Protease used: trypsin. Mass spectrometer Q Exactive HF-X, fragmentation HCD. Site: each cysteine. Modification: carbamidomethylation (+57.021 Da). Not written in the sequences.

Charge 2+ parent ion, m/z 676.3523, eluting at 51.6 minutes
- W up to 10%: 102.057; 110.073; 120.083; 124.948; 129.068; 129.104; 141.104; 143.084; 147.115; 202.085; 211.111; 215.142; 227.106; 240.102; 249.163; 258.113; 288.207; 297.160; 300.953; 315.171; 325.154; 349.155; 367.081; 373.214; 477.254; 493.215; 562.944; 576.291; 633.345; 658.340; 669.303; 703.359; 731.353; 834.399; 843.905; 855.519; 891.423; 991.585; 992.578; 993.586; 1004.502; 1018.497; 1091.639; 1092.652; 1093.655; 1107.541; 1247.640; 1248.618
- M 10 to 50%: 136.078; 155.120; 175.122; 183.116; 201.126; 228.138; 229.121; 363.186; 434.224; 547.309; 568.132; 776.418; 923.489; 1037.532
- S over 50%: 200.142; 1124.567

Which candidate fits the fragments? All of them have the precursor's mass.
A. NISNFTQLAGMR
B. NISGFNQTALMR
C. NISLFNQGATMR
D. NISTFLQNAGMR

(A)
The b and y ion matches total 10 for A, 5 for B, 5 for C and 7 for D.

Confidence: high
Explained peaks: 175.122 (y1 +R) | 363.186 (y3 +GM) | 434.224 (y4 +A) | 547.309 (y5 +L) | 776.418 (y7 +TQ) | 923.489 (y8 +F) | 1037.532 (y9 +N) | 1124.567 (y10 +S) | 228.138 (b2 +NI) | 315.171 (b3 +S) | 576.291 (b5 +NF) | 658.340 (y6-NH3) | 1107.541 (y10-NH3) | 211.111 (b2-NH3) | 297.160 (b3-H2O) | 200.142 (a2) | 129.068 (internal AG) | 183.116 (internal IS-H2O) | 201.126 (internal IS) | 202.085 (internal SN) | 349.155 (internal SNF) | 120.083 (imm F)